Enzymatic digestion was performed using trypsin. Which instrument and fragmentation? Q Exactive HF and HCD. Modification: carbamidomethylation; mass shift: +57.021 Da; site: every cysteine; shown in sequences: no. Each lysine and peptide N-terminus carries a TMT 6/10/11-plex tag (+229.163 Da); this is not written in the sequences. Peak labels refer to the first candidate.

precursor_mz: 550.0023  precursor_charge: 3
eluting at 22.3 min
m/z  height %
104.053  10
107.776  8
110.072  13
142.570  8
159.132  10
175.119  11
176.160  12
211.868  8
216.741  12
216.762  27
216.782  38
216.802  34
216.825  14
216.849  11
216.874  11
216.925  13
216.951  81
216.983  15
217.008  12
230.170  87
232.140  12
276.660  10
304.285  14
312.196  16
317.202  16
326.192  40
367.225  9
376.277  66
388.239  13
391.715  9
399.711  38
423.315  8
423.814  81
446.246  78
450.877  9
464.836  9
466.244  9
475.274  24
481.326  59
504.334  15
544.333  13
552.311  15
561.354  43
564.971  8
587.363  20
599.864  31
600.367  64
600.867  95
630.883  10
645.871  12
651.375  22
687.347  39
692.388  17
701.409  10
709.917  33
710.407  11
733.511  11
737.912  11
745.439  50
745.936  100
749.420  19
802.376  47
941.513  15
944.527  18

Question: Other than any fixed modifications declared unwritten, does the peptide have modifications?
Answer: No modifications to list.

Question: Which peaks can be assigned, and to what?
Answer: {"intact tag": 230.17, "b1": 317.20, "y1": 376.28, "b2": 388.24, "y3++": 423.81, "b3": 475.27, "y4++": 481.33, "prec-NH3+++": 544.33, "y6++": 587.36, "y7++": 630.88, "b5": 687.35, "b6": 802.38}

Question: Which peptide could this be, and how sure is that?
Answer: SASPDDIKK (prob. 99%)

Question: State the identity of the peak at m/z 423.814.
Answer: What appears at m/z 423.814 is y3++, namely the last 3 residues (IKK), charge 2+.

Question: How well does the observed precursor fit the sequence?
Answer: The calculated m/z comes out at 550.0010, for an error of +2.4 ppm.

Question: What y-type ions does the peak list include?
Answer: y1, y3, y4, y6 and y7.

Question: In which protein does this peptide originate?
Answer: DnaJ heat shock protein family (Hsp40) member B2 (Dnajb2, A0A8I6A3U5), residues 13 to 21; the same sequence is also encoded elsewhere (other genes: 1).